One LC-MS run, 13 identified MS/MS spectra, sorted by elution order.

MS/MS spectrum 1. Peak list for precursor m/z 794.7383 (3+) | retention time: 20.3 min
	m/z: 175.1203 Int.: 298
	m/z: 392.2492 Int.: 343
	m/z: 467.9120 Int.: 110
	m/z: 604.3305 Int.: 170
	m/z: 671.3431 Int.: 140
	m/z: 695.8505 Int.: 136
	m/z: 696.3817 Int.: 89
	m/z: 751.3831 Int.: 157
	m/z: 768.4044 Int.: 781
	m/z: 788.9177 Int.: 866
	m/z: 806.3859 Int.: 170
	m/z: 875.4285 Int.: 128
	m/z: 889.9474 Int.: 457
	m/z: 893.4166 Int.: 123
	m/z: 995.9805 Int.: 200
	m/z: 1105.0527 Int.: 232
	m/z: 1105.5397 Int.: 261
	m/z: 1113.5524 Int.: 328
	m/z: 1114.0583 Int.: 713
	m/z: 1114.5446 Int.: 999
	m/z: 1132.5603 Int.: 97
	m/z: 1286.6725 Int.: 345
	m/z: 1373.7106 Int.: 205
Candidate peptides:
1. (tmtpro)-SPDSDSVSPGPQRPPPSSQR (high, 90%)
Stretches of unproven order: P2-D3, S4-D5, V7-R13, P15-Q19
Labelled peaks:
  175.1203 y1
  671.3431 y6
  768.4044 y7
  788.9177 y15(2+)
  889.9474 y17(2+)
  995.9805 y19(2+)
  392.2492 b1
  604.3305 b3
  806.3859 b5
  893.4166 b6
  751.3831 y7-17
  1286.6725 y12-17
  1373.7106 y13-17

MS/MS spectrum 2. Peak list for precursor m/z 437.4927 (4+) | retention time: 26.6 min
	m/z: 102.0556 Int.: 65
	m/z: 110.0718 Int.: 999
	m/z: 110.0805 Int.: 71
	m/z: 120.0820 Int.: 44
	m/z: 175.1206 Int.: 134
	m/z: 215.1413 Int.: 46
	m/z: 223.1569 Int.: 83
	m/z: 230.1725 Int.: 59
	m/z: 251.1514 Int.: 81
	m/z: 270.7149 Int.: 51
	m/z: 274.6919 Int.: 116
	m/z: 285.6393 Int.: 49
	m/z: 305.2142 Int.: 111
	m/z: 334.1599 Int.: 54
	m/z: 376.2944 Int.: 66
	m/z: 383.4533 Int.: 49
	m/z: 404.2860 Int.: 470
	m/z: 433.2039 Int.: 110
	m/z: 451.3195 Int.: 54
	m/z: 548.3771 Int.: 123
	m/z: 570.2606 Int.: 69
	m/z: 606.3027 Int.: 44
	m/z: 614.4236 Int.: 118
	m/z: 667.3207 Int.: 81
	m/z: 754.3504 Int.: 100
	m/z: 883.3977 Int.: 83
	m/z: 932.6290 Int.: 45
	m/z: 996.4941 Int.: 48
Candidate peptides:
1. (tmtpro)-VPLHLESPHEER (very high, 99%)
Stretches of unproven order: P2-L3
Labelled peaks:
  175.1206 y1
  433.2039 y3
  570.2606 y4
  285.6393 y4(2+)
  667.3207 y5
  334.1599 y5(2+)
  754.3504 y6
  883.3977 y7
  996.4941 y8
  404.2860 b1
  614.4236 b3
  376.2944 a1
  223.1569 int(LH-28)
  251.1514 int(LH)
  102.0556 imm. E
  110.0718 imm. H
  305.2142 tag ion

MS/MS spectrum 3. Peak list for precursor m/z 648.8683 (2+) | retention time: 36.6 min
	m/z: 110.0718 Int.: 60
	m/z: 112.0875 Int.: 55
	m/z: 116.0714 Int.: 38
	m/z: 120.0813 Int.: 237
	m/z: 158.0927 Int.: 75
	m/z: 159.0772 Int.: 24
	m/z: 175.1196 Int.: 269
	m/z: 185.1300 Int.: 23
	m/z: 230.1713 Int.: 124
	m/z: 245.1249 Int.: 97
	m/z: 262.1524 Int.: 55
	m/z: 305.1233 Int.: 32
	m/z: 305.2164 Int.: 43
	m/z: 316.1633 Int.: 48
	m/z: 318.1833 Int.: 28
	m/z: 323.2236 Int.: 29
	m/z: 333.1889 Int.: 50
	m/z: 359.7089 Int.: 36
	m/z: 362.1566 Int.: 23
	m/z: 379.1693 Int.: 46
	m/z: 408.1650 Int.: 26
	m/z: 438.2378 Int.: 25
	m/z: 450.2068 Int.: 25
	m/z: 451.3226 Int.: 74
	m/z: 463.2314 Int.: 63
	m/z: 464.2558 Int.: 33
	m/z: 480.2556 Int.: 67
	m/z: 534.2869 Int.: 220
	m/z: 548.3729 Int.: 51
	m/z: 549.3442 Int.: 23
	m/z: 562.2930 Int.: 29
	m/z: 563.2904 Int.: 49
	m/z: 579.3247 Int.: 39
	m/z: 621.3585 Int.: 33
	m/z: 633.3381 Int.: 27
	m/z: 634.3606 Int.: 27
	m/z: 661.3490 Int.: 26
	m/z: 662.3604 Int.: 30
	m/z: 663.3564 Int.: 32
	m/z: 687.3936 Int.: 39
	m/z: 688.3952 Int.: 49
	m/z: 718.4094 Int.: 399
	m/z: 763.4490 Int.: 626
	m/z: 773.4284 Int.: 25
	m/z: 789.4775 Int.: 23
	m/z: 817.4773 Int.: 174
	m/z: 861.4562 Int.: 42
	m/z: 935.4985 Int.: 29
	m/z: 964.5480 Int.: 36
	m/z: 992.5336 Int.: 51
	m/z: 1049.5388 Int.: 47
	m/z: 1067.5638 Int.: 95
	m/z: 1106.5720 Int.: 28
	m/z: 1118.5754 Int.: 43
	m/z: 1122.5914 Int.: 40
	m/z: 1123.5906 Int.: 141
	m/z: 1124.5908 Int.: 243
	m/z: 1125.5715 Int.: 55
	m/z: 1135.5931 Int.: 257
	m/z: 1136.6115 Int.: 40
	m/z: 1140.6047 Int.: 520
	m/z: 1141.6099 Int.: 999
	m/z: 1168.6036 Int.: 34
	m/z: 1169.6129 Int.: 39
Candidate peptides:
1. (tmtpro)-GGDIAVFASR (very high, 99%)
Stretches of unproven order: G2-D3, I4-A5
Labelled peaks:
  175.1196 y1
  262.1524 y2
  333.1889 y3
  480.2556 y4
  579.3247 y5
  763.4490 y7
  935.4985 y9
  534.2869 b3
  718.4094 b5
  817.4773 b6
  964.5480 b7
  158.0927 y1-17
  245.1249 y2-17
  316.1633 y3-17
  463.2314 y4-17
  633.3381 y6-17
  861.4562 y8-17
  789.4775 a6
  159.0772 int(AS)
  185.1300 int(IA)
  318.1833 int(AVF)
  112.0875 imm. R-17
  120.0813 imm. F
  305.2164 tag ion

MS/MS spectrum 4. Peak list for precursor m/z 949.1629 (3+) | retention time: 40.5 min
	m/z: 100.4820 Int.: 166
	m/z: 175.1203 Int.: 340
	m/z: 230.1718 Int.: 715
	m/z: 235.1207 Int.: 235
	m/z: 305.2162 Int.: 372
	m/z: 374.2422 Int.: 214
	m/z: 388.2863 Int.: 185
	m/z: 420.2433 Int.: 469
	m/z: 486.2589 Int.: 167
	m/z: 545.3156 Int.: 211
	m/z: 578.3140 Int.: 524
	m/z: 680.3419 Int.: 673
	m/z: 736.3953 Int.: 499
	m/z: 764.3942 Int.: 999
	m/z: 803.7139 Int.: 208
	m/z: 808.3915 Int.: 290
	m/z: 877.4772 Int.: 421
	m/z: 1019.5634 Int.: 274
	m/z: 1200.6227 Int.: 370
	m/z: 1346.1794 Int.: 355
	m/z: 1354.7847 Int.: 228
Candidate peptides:
1. (tmtpro)-DSAWILEQEDK(tmtpro)NQPFSSSR (high, 90%)
Stretches of unproven order: S2-A3, L6-N12, P14-S18
Labelled peaks:
  175.1203 y1
  680.3419 y6
  808.3915 y7
  420.2433 b1
  578.3140 b3
  764.3942 b4
  877.4772 b5
  736.3953 a4
  305.2162 tag ion

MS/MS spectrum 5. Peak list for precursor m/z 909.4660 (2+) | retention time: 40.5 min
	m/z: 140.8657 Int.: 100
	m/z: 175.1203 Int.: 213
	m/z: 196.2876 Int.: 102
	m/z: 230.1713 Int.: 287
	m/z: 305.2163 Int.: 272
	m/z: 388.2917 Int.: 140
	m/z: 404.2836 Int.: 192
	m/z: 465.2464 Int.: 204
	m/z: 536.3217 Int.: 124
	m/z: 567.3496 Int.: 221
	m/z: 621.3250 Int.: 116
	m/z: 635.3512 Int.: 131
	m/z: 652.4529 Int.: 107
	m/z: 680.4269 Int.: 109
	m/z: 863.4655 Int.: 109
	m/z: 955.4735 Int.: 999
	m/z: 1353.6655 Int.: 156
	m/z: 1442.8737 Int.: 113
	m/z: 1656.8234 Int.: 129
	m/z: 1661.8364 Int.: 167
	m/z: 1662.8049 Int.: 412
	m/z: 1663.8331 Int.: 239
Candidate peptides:
1. (tmtpro)-C(cam)VALDGTIYC(cam)VSR (high, 90%)
Stretches of unproven order: V2-A3, L4-D5, G6-S12
Labelled peaks:
  175.1203 y1
  955.4735 y8
  1353.6655 y12
  465.2464 b1
  635.3512 b3
  863.4655 b5
  536.3217 a2
  305.2163 tag ion

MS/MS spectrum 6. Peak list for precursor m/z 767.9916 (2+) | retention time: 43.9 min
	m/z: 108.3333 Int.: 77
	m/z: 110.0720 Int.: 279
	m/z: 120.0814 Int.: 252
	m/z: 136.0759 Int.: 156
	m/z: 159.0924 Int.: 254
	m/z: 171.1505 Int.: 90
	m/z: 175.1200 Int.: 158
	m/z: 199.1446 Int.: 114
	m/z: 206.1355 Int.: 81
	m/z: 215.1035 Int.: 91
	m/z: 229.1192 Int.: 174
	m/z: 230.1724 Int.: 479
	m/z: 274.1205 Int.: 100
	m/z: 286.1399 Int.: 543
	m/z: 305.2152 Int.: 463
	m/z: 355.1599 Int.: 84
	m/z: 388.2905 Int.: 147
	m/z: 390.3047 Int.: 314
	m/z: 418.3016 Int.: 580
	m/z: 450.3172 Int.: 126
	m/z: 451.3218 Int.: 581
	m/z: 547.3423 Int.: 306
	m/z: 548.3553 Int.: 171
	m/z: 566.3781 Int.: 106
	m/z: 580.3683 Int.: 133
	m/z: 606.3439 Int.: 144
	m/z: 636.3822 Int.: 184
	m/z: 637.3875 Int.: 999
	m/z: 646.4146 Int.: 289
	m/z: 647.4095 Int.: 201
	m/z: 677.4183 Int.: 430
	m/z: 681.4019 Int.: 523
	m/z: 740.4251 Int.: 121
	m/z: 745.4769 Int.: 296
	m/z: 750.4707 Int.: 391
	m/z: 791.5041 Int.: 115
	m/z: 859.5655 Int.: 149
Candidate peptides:
1. (tmtpro)-IEVVLPEK(tmtpro) (very high, 99%)
Stretches of unproven order: none
Labelled peaks:
  451.3218 y1
  580.3683 y2
  677.4183 y3
  418.3016 b1
  547.3423 b2
  646.4146 b3
  745.4769 b4
  390.3047 a1
  305.2152 tag ion

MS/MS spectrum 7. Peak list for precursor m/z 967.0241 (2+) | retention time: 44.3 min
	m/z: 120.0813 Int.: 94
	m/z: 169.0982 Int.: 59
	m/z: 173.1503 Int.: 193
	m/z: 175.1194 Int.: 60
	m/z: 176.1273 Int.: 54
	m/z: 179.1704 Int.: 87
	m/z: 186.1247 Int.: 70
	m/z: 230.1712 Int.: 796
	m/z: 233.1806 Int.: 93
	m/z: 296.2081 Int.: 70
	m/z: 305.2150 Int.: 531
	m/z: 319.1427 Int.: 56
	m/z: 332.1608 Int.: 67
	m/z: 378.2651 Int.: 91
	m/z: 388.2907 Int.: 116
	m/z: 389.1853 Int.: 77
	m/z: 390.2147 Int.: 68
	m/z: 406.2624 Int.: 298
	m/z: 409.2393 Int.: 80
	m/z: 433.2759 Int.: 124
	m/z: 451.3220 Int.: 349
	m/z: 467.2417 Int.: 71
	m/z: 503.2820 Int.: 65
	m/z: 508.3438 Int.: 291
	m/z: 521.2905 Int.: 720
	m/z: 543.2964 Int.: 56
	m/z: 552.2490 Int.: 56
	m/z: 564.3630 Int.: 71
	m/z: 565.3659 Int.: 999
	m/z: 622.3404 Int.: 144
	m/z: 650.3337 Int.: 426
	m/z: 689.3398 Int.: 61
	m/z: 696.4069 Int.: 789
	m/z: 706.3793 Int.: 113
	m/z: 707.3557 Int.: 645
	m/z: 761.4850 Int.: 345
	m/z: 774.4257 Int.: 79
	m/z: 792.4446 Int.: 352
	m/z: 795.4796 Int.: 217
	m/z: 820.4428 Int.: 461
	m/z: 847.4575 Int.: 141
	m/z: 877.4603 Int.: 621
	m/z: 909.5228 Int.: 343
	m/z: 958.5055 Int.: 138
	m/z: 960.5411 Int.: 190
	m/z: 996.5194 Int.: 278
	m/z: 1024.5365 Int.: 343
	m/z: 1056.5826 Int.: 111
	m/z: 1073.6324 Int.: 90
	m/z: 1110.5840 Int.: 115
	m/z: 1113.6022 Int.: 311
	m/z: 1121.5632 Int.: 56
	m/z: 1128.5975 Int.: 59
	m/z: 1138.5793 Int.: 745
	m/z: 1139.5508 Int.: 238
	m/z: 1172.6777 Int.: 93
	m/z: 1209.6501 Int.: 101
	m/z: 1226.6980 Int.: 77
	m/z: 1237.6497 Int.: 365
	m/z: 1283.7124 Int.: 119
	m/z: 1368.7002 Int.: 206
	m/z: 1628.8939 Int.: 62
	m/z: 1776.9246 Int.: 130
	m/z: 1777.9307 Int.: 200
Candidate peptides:
1. (tmtpro)-TDEGLGFNVMGGK(tmtpro) (very high, 99%)
Stretches of unproven order: none
Labelled peaks:
  451.3220 y1
  508.3438 y2
  565.3659 y3
  696.4069 y4
  795.4796 y5
  909.5228 y6
  1056.5826 y7
  1113.6022 y8
  1226.6980 y9
  1283.7124 y10
  406.2624 b1
  521.2905 b2
  650.3337 b3
  707.3557 b4
  820.4428 b5
  877.4603 b6
  1024.5365 b7
  1138.5793 b8
  1237.6497 b9
  1368.7002 b10
  1209.6501 y9-17
  503.2820 b2-18
  689.3398 b4-18
  1121.5632 b8-17
  378.2651 a1
  622.3404 a3
  792.4446 a5
  1110.5840 a8
  958.5055 p-17(2+)
  319.1427 int(GFN)
  120.0813 imm. F
  305.2150 tag ion

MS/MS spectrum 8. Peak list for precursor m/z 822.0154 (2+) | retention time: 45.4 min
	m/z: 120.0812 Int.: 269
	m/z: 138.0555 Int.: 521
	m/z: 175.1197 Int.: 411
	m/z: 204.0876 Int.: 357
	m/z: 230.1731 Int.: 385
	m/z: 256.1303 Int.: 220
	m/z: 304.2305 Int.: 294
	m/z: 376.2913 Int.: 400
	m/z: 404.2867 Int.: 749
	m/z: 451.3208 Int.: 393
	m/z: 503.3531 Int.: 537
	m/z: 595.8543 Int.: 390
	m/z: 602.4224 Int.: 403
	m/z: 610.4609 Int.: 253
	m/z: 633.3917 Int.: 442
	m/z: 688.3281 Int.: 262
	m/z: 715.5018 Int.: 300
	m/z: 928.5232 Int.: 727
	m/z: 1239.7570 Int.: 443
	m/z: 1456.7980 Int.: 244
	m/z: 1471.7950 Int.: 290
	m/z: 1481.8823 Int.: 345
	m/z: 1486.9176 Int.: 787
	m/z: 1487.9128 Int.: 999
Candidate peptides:
1. (tmtpro)-VVVLPSGALQISR (high, 90%)
Stretches of unproven order: P5-S12
Labelled peaks:
  175.1197 y1
  928.5232 y9
  1239.7570 y12
  404.2867 b1
  503.3531 b2
  602.4224 b3
  715.5018 b4
  376.2913 a1

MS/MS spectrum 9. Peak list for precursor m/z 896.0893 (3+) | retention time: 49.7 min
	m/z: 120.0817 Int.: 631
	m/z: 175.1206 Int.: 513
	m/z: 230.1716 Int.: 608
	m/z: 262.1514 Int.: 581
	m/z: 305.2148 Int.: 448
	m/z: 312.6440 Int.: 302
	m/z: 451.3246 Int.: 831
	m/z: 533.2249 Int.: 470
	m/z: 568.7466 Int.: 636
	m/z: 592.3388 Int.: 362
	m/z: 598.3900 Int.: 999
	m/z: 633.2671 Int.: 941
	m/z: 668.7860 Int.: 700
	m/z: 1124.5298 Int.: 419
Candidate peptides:
1. (tmtpro)-ESHC(cam)SC(cam)AEALLSGFEVIDDSR (high, 90%)
Stretches of unproven order: E1-C6, S12-D19
Labelled peaks:
  175.1206 y1
  262.1514 y2
  1124.5298 y10
  533.2249 b6(2+)
  568.7466 b7(2+)
  633.2671 b8(2+)
  668.7860 b9(2+)
  120.0817 imm. F
  305.2148 tag ion

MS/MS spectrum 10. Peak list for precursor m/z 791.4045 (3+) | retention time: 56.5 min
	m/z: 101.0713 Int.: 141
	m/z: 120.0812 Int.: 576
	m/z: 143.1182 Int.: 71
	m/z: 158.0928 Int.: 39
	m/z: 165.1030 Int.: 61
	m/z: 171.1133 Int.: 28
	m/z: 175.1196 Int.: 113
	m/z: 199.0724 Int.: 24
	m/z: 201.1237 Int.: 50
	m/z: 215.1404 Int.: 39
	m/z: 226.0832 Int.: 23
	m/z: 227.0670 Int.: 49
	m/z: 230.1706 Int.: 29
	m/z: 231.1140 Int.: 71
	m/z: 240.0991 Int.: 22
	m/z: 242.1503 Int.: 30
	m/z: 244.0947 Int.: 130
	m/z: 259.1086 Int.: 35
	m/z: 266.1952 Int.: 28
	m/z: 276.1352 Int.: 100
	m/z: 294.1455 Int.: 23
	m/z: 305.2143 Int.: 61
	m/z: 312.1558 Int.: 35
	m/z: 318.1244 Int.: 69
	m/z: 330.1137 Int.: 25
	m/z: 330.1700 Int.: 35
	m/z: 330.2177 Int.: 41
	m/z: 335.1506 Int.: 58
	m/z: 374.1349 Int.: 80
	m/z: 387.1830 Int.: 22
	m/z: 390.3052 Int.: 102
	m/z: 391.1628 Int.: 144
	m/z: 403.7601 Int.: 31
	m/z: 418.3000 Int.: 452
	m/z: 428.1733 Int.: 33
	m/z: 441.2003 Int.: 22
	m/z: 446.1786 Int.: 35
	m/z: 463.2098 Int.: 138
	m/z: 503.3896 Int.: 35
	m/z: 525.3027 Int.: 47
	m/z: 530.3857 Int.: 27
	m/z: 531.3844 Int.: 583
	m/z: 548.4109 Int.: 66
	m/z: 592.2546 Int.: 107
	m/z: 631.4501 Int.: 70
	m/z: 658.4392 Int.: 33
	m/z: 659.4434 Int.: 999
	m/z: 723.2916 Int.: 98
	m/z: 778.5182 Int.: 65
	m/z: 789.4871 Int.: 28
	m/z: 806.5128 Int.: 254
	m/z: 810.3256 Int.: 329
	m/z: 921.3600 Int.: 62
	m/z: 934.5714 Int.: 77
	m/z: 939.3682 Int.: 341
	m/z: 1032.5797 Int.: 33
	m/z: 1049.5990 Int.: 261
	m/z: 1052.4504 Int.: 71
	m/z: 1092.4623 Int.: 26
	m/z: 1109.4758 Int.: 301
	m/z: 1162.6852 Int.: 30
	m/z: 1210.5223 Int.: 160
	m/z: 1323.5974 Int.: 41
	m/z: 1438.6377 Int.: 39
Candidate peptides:
1. (tmtpro)-LLQFQDLTGIESMEQC(cam)R (very high, 99%)
Stretches of unproven order: none
Labelled peaks:
  175.1196 y1
  335.1506 y2
  463.2098 y3
  592.2546 y4
  723.2916 y5
  810.3256 y6
  939.3682 y7
  1052.4504 y8
  1109.4758 y9
  1210.5223 y10
  1323.5974 y11
  1438.6377 y12
  418.3000 b1
  531.3844 b2
  659.4434 b3
  806.5128 b4
  934.5714 b5
  1049.5990 b6
  1162.6852 b7
  158.0928 y1-17
  318.1244 y2-17
  446.1786 y3-17
  921.3600 y7-18
  789.4871 b4-17
  1032.5797 b6-17
  390.3052 a1
  503.3896 a2
  631.4501 a3
  778.5182 a4
  143.1182 int(GI-28)
  171.1133 int(GI)
  215.1404 int(LT)
  242.1503 int(LQ)
  244.0947 int(QD)
  276.1352 int(QF)
  312.1558 int(DLT-18)
  330.1700 int(DLT)
  391.1628 int(FQD)
  101.0713 imm. Q
  120.0812 imm. F
  305.2143 tag ion

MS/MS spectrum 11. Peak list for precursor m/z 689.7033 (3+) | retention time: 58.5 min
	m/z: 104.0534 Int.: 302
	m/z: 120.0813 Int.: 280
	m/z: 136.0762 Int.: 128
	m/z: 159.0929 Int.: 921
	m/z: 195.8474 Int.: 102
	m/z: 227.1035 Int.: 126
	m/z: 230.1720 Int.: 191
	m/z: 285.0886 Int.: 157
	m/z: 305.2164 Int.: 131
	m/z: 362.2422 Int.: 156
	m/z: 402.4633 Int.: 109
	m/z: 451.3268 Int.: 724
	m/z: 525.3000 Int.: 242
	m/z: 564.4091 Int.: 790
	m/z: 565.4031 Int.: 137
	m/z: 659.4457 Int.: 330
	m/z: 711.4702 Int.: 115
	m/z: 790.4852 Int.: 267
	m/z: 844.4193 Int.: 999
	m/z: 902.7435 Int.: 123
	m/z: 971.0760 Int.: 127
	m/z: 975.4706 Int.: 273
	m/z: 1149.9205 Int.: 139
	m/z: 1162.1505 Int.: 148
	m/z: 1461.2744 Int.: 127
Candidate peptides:
1. (tmtpro)-GYFGDMWDNILK(tmtpro) (very high, 99%)
Stretches of unproven order: F3-D5, W7-I10
Labelled peaks:
  451.3268 y1
  564.4091 y2
  362.2422 b1
  525.3000 b2
  844.4193 b5
  975.4706 b6
  104.0534 imm. M
  120.0813 imm. F
  136.0762 imm. Y
  159.0929 imm. W
  305.2164 tag ion

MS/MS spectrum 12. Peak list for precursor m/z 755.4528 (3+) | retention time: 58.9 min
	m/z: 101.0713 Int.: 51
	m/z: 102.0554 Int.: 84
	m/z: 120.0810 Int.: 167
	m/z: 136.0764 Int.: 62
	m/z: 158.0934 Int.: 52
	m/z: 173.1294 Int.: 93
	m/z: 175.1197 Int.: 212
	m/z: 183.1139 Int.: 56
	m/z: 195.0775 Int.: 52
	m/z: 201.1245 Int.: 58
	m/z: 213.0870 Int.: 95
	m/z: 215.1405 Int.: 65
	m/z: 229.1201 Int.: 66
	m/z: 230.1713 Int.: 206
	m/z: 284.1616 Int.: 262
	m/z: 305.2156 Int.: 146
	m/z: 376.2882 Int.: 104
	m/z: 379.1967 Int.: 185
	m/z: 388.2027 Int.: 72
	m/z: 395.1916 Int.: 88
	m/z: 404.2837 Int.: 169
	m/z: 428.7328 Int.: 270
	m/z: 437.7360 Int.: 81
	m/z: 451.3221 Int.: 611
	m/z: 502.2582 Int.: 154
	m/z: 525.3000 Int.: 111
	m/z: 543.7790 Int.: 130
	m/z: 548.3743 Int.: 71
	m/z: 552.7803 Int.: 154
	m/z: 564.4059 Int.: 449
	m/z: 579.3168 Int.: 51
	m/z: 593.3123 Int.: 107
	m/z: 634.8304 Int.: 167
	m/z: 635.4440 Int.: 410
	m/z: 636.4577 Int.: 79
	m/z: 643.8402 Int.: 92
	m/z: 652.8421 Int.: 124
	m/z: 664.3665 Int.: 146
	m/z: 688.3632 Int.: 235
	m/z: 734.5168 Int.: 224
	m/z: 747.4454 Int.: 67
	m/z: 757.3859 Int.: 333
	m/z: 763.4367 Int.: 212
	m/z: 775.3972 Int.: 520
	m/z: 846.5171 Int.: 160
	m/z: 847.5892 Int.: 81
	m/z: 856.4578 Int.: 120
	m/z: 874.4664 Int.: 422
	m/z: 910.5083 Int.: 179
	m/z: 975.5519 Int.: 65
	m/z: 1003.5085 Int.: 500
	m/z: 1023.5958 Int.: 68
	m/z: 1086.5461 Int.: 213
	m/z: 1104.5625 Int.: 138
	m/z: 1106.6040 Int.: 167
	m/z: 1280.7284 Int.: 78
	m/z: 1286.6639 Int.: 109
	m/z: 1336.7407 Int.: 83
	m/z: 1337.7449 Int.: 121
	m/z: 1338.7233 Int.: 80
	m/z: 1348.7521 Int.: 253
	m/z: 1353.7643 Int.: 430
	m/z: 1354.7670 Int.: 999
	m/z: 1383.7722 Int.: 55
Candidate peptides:
1. (tmtpro)-GYYSVETVTLLVALK(tmtpro) (very high, 99%)
Stretches of unproven order: G1-Y2, V8-L10
Labelled peaks:
  451.3221 y1
  564.4059 y2
  635.4440 y3
  734.5168 y4
  847.5892 y5
  525.3000 b2
  688.3632 b3
  775.3972 b4
  874.4664 b5
  1003.5085 b6
  1104.5625 b7
  757.3859 b4-18
  856.4578 b5-18
  1086.5461 b7-18
  1286.6639 b9-18
  102.0554 imm. E
  136.0764 imm. Y
  305.2156 tag ion

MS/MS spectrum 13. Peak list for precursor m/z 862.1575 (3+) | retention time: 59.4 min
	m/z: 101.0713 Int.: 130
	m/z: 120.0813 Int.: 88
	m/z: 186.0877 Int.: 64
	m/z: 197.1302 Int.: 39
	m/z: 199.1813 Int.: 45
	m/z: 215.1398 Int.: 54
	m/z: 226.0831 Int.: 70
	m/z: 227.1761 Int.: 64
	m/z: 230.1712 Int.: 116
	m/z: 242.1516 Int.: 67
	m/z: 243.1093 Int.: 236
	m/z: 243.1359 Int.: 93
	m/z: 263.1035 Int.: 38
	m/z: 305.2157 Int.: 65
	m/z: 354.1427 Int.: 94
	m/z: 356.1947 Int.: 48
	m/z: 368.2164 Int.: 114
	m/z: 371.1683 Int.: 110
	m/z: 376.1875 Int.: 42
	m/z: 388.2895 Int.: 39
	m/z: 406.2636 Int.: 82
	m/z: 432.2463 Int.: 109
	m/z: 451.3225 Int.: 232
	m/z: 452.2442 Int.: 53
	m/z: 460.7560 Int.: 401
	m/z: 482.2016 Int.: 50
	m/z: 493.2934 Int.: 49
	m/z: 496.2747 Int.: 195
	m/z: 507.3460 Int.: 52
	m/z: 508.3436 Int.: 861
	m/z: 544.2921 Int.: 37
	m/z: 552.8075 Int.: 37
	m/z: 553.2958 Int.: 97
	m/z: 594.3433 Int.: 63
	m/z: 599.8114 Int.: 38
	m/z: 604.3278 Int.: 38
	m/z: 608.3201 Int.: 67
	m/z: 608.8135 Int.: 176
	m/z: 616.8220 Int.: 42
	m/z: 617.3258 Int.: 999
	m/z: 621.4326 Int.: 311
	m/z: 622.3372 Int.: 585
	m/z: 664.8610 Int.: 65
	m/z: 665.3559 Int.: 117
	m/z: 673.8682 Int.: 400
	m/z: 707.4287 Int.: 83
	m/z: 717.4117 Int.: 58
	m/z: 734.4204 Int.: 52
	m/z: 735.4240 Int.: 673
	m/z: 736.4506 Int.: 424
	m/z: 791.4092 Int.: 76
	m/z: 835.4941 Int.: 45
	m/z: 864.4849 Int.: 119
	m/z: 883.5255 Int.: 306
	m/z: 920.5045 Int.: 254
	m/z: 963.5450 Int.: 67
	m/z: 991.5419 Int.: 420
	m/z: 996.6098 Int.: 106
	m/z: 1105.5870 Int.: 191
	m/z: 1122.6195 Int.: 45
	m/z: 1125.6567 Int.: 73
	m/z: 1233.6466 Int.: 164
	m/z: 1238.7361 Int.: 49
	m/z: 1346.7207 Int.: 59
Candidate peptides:
1. (tmtpro)-TSEIQGANQLLELFDLGK(tmtpro) (very high, 99%)
Stretches of unproven order: Q5-G6
Labelled peaks:
  451.3225 y1
  508.3436 y2
  621.4326 y3
  736.4506 y4
  883.5255 y5
  996.6098 y6
  1125.6567 y7
  1238.7361 y8
  406.2636 b1
  493.2934 b2
  622.3372 b3
  735.4240 b4
  920.5045 b6
  991.5419 b7
  1105.5870 b8
  1233.6466 b9
  1346.7207 b10
  604.3278 b3-18
  717.4117 b4-18
  594.3433 a3
  707.4287 a4
  963.5450 a7
  186.0877 int(QG)
  199.1813 int(LL-28)
  215.1398 int(EI-28)
  227.1761 int(LL)
  242.1516 int(IQ)
  243.1093 int(NQ)
  243.1359 int(EI)
  263.1035 int(FD)
  356.1947 int(NQL)
  371.1683 int(QGAN)
  376.1875 int(LFD)
  101.0713 imm. Q
  120.0813 imm. F
  305.2157 tag ion

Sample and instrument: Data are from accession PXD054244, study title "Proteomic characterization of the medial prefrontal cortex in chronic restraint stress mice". Source organism: Mus musculus. Digest: trypsin. The mass spectrometer was Orbitrap Fusion Lumos.